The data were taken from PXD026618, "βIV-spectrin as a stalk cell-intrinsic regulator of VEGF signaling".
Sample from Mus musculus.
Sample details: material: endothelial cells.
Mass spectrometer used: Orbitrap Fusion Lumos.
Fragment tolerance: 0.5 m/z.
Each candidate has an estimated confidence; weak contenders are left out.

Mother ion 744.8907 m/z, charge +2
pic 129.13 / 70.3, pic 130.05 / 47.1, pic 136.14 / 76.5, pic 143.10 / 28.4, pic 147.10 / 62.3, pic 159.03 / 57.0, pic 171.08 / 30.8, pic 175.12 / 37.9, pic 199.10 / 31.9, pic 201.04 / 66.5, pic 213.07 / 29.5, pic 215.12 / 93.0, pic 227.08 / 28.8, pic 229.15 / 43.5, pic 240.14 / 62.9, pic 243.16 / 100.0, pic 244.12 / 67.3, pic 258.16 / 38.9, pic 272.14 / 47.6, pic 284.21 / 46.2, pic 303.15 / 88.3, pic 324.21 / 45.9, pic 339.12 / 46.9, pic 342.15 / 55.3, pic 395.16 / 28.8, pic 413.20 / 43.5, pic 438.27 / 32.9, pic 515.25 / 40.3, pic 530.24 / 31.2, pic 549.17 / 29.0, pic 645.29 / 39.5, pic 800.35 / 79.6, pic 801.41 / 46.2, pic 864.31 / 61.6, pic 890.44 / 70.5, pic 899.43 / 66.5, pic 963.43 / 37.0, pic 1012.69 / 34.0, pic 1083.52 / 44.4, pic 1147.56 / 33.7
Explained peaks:
- 143.10: y2-H2O++
- 175.12: y1
- 215.12: a2
- 243.16: b2
- 303.15: y2
- 324.21: b3-H2O
- 342.15: b3
- 395.16: b4-H2O
- 413.20: b4
- 515.25: y4
- 864.31: y7
- 963.43: y8
- 1147.56: y10
Candidates:
1) EIVALVTM(ox)TPDQR, probability 99%
Modified residues: oxidation on M8
Error: +1.0 ppm
Intensity explained: 34%
Backbone bonds with an ion: 8 of 12
Protein: Unconventional myosin-VIIa (Myo7a, P97479)
Residues: 1679-1691
Organism: Mus musculus
Measured neutral mass: 1487.767 Da
Order taken from the database: E1-I2, T7-T9, P10-D11